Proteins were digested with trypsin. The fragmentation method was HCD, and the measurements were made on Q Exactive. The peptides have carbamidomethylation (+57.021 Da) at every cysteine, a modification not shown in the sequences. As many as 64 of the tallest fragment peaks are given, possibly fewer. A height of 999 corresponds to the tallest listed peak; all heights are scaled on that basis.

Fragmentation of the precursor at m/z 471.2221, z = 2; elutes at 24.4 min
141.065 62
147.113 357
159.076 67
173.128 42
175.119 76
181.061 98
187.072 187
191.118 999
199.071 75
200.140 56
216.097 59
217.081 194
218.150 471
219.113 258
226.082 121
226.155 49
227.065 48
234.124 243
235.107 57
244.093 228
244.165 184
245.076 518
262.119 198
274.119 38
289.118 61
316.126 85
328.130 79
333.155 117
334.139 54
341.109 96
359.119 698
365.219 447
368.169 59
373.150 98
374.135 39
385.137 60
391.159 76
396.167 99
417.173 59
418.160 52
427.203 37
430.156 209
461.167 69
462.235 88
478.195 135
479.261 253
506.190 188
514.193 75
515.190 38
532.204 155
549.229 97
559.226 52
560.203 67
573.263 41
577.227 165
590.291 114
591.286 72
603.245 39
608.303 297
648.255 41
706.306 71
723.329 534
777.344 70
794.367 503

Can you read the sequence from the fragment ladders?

Charge 2+ and m/z 471.2221 put the neutral mass of the precursor at 940.430 Da.

Beginning at water plus a proton (19.018), read the y ions from the C-terminus:
y1 147.113: +128.095 = K
y2 218.150: +71.037 = A
y3 365.219: +147.069 = F
y4 479.261: +114.042 = N
y5 608.303: +129.042 = E
y6 723.329: +115.026 = D
y7 794.367: +71.038 = A
What is left from the last y ion to MH+: 147.07 = F

Here is the b series, read from the N-terminus and starting from a proton (1.007):
b2 219.113: +218.106 = a gap (could be A + F, in either order)
b3 334.139: +115.026 = D
b5 577.227: +243.088 = a gap (could be D + Q, or E + N, or G + W, in either order)
Subtracting water and the last b ion from MH+: 346.20 = an unresolved gap

matched_peptide = FADENFAK; calculated_mass = 940.429 Da.

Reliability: high, 99%
Fragment assignments:
147.11	y_1
159.08	internal AD-CO
187.07	internal AD
191.12	a_2
200.14	y_2-H2O
216.10	internal EN-CO
217.08	internal DE-CO
218.15	y_2
219.11	b_2
226.08	internal EN-H2O
227.07	internal DE-H2O
234.12	internal NF-CO
244.09	internal EN
245.08	internal DE
262.12	internal NF
316.13	b_3-H2O
333.16	internal NFA
334.14	b_3
341.11	internal DEN-H2O
359.12	internal DEN
365.22	y_3
373.15	internal ENF-H2O
391.16	internal ENF
430.16	internal ADEN
462.24	y_4-NH3
479.26	y_4
506.19	internal DENF
549.23	a_5
560.20	b_5-NH3
577.23	b_5
590.29	y_5-H2O
608.30	y_5
706.31	y_6-NH3
723.33	y_6
777.34	y_7-NH3
794.37	y_7